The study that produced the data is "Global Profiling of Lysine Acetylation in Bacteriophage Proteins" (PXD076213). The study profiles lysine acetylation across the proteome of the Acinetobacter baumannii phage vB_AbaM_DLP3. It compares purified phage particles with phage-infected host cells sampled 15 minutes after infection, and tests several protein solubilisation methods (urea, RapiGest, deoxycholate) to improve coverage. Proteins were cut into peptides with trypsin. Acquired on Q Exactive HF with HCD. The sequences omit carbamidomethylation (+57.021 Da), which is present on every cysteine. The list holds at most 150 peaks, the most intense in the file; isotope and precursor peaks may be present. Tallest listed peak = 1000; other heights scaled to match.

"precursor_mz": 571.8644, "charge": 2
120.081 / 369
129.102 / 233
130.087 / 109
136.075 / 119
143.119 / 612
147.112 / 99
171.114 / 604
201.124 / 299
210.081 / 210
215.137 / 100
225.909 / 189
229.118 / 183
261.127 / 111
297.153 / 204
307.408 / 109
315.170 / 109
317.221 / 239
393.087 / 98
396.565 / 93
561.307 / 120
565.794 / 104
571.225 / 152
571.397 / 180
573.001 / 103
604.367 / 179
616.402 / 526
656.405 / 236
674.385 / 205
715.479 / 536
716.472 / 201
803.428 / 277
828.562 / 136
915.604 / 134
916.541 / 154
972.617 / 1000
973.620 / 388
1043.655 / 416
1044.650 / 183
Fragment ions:
  147.112 y1+ +K
  317.221 y3+ +GL
  616.402 y6+ +SVL
  715.479 y7+ +V
  828.562 y8+ +I
  915.604 y9+ +S
  972.617 y10+ +G
  1043.655 y11+ +A
  171.114 b2+ +VA
  315.170 b4+ +GS
  129.102 y1-H2O+
  130.087 y1-NH3+
  297.153 b4-H2O+
  143.119 a2+
  201.124 int SI
  973.620 y10+ M+1
  1044.650 y11+ M+1
Proposed peptide: VAGSIVSVLGLK (very high)
PTMs: none; Formula: C52H95N13O15; Precursor mass error: +6.3 ppm; Bond coverage: 8 of 11; Precursor neutral mass: 1141.714 Da